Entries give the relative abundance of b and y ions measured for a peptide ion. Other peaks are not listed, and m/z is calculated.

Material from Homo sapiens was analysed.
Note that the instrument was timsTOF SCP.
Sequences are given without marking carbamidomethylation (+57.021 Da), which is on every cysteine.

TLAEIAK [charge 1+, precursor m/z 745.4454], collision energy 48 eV
215.139 <34> "b2", 218.150 <36> "y2", 286.176 <96> "b3"
331.234 <23> "y3", 415.219 <100> "b4", 460.277 <26> "y4"
528.303 <16> "b5", 531.314 <32> "y5", 599.340 <22> "b6"
644.398 <34> "y6"

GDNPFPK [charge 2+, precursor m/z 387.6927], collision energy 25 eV
244.166 <98> "y2", 391.234 <33> "y3", 488.287 <84> "y4"
531.220 <50> "b5", 602.330 <100> "y5", 717.357 <68> "y6"

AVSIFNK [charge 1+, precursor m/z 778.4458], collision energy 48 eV
408.224 <100> "y3", 518.297 <41> "b5", 521.308 <38> "y4"
608.340 <48> "y5", 632.340 <86> "b6"

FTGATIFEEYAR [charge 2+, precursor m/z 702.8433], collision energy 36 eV
249.123 <83> "b2", 306.145 <63> "b3", 377.182 <39> "b4"
409.219 <43> "y3", 478.230 <52> "b5", 538.262 <56> "y4"
591.314 <43> "b6", 667.305 <100> "y5", 814.373 <59> "y6"
927.457 <38> "y7", 1028.505 <24> "y8", 1099.542 <6> "y9"
1156.563 <36> "y10"

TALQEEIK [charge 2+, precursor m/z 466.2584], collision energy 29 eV
286.176 <48> "b3", 389.239 <55> "y3", 518.282 <37> "y4"
646.341 <100> "y5", 759.425 <100> "y6", 830.462 <75> "y7"

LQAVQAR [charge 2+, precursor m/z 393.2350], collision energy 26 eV
246.156 <40> "y2", 313.187 <24> "b3", 374.215 <25> "y3"
473.283 <35> "y4", 540.314 <20> "b5", 544.320 <100> "y5"
611.351 <14> "b6", 672.379 <17> "y6"